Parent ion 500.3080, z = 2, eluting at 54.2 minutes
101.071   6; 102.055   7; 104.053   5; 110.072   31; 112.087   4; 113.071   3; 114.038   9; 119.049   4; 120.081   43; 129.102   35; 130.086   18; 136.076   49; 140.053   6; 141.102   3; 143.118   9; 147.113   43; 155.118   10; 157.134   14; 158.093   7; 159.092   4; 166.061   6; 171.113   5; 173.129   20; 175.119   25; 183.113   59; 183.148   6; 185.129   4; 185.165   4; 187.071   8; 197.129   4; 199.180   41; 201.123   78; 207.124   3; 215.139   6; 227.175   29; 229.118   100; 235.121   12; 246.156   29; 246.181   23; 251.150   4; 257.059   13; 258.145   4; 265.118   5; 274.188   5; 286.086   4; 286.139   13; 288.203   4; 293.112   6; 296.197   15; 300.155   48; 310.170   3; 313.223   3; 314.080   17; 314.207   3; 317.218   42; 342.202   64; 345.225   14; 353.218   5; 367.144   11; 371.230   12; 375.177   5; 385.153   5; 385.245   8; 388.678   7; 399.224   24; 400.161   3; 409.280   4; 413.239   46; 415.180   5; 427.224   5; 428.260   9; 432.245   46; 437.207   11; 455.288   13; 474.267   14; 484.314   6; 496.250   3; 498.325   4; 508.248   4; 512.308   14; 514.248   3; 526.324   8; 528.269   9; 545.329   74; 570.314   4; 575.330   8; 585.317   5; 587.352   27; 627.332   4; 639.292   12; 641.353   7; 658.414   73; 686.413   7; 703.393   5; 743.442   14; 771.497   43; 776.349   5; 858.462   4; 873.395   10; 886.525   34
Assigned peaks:
m/z 147.113: y1+
m/z 246.181: y2+
m/z 317.218: y3+
m/z 432.245: y4+
m/z 545.329: y5+
m/z 658.414: y6+
m/z 771.497: y7+
m/z 886.525: y8+
m/z 229.118: b2+
m/z 342.202: b3+
m/z 455.288: b4+
m/z 129.102: y1-H2O+
m/z 130.086: y1-NH3+
m/z 201.123: a2+
m/z 314.207: a3+
m/z 286.139: DAV internal
m/z 300.155: IDA internal
m/z 399.224: IDAV internal
m/z 413.239: LIDA internal
Best hit: LDILIDAVK
Conf.: 0.99
Not ruled out: none
Precursor mass error: +0.2 ppm
Cleavages seen: 8 of 8
Observed mass: 998.601 Da
Order not fixed by the main ion series: none

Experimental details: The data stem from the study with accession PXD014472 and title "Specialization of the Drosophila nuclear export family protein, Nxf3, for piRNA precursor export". Material from Drosophila melanogaster was analysed. Recorded for this sample: strain: w1118; material: ovary; genotype: wild type (control); time: 3-5 days old; treatment: Nxf3 immunoprecipitation; extract: anti-Nxf3 immunoprecipitate, on-bead trypsin digest. The digesting enzyme was trypsin. The spectra come from Q Exactive HF, and fragmentation was by HCD.